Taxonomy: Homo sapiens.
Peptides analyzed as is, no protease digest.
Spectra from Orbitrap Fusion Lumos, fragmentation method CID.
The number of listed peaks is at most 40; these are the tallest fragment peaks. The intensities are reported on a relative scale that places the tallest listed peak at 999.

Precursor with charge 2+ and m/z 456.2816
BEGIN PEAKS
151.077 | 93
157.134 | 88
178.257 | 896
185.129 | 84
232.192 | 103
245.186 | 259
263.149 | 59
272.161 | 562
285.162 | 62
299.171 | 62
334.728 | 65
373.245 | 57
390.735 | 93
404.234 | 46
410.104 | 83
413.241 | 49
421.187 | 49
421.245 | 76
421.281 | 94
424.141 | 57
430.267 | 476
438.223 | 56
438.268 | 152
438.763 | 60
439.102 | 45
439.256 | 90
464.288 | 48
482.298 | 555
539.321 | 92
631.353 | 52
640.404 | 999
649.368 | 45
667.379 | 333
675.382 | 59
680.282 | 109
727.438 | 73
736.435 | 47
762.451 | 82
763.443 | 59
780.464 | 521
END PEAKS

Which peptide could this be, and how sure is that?
ALSPLGQLL
P(correct): 0.99
Alternatives: -

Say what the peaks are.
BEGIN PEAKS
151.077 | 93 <?>
157.134 | 88 <a2>
178.257 | 896 <?>
185.129 | 84 <b2>
232.192 | 103 <?>
245.186 | 259 <y2>
263.149 | 59 <?>
272.161 | 562 <b3>
285.162 | 62 <?>
299.171 | 62 <LGQ internal>
334.728 | 65 <?>
373.245 | 57 <y3>
390.735 | 93 <?>
404.234 | 46 <?>
410.104 | 83 <?>
413.241 | 49 <y4-NH3>
421.187 | 49 <?>
421.245 | 76 <?>
421.281 | 94 <?>
424.141 | 57 <?>
430.267 | 476 <y4>
438.223 | 56 <?>
438.268 | 152 <?>
438.763 | 60 <?>
439.102 | 45 <?>
439.256 | 90 <?>
464.288 | 48 <b5-H2O>
482.298 | 555 <b5>
539.321 | 92 <b6>
631.353 | 52 <?>
640.404 | 999 <y6>
649.368 | 45 <b7-H2O>
667.379 | 333 <b7>
675.382 | 59 <?>
680.282 | 109 <?>
727.438 | 73 <y7>
736.435 | 47 <?>
762.451 | 82 <b8-H2O>
763.443 | 59 <b8-NH3>
780.464 | 521 <b8>
END PEAKS

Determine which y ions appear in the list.
y2, y3, y4, y6 and y7.

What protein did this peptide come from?
Monocarboxylate transporter 4 (SLC16A3, O15427), residues 162 to 170.

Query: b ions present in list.
b2, b3, b5, b6, b7 and b8.

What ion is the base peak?
For m/z 640.404, the assignment is y6: the last 6 residues (PLGQLL), charge 1+.